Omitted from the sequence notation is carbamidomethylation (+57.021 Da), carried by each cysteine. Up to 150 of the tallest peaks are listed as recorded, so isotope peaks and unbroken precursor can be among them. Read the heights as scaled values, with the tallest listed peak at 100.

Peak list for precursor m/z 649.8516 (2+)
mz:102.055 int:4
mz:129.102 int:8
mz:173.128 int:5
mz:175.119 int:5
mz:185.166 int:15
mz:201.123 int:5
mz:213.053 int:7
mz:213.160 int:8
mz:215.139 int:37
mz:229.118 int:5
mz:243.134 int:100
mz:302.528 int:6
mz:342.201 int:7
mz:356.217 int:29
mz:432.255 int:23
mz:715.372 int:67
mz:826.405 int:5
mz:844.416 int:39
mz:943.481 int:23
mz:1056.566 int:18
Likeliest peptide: IELVEPADGTVR, 0.99
Mods: none
Mass error: +0.7 ppm
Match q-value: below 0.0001
Residues the ladder does not order: I1-E2, P6-D8, G9-V11
Annotation: [(102.055, "E immonium"), (173.128, "internal TV-CO"), (175.119, "y1"), (185.166, "internal LV-CO"), (201.123, "internal TV"), (213.160, "internal LV"), (215.139, "a2"), (229.118, "internal VE"), (243.134, "b2"), (342.201, "internal ELV"), (356.217, "b3"), (432.255, "y4"), (715.372, "y7"), (826.405, "y8-H2O"), (844.416, "y8"), (943.481, "y9"), (1056.566, "y10")]

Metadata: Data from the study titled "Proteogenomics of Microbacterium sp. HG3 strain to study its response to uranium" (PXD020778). The sample derives from Microbacterium sp. The sample: strain: HG3. The peptides come from proteins digested with trypsin. MS/MS acquired on Q Exactive HF.